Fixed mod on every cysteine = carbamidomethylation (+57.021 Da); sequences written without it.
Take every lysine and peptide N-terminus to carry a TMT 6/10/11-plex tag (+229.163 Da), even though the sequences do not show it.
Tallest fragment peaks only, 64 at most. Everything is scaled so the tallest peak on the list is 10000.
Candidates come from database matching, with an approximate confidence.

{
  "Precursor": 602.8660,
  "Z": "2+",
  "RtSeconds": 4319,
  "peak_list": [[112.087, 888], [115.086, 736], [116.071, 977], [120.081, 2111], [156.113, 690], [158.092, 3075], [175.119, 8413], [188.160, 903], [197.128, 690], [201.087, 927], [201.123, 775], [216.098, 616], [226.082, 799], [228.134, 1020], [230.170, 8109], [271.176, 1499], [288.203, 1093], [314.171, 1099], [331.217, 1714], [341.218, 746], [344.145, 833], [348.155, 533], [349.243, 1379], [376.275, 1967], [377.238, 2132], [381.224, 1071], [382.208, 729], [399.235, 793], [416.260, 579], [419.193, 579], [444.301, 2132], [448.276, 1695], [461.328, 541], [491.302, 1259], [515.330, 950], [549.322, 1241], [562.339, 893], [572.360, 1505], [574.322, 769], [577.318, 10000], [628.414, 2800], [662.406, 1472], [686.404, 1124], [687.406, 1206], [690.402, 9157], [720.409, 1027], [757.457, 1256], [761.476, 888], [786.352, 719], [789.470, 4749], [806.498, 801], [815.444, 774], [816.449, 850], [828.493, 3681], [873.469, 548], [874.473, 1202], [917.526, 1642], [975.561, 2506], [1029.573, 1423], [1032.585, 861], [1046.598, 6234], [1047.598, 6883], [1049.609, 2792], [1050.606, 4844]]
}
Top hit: FAEIVQLR
Probability: 0.99
Mods: only the fixed ones; Molecular formula: C53[13C]4H94N13[15N]O14; Error: -0.3 ppm; Explained intensity: 57%; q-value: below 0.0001; Taxon: Drosophila melanogaster; Order not shown by the fragments: none
Fragment annotation:
m/z 577.318: b3
m/z 690.402: b4
m/z 175.119: y1
m/z 230.170: tag ion
m/z 789.470: b5
m/z 828.493: y7
m/z 158.092: y1-NH3
m/z 628.414: y5
m/z 377.238: b1
m/z 120.081: immonium F
m/z 448.276: b2
m/z 917.526: b6
m/z 271.176: y2-NH3
m/z 662.406: a4
m/z 349.243: a1
m/z 757.457: y6
m/z 549.322: a3
m/z 314.171: AEI internal
m/z 288.203: y2
m/z 228.134: VQ internal
m/z 515.330: y4
m/z 201.087: AE internal
m/z 112.087: immonium R-NH3
m/z 761.476: a5
m/z 399.235: y3-NH3
m/z 341.218: IVQ internal
m/z 416.260: y3

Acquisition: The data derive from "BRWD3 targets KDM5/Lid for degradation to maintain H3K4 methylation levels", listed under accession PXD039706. The biological material was derived from Drosophila melanogaster. The sample: material: embryos; time: 18-24 h after egg laying; extract: anti-HA immunoprecipitation; mixed conditions: BRWD3-HA IP and Oregon-R control IP, 3 replicates each. Digestion enzyme: trypsin. MS2 spectra: HCD, acquired on Orbitrap Fusion.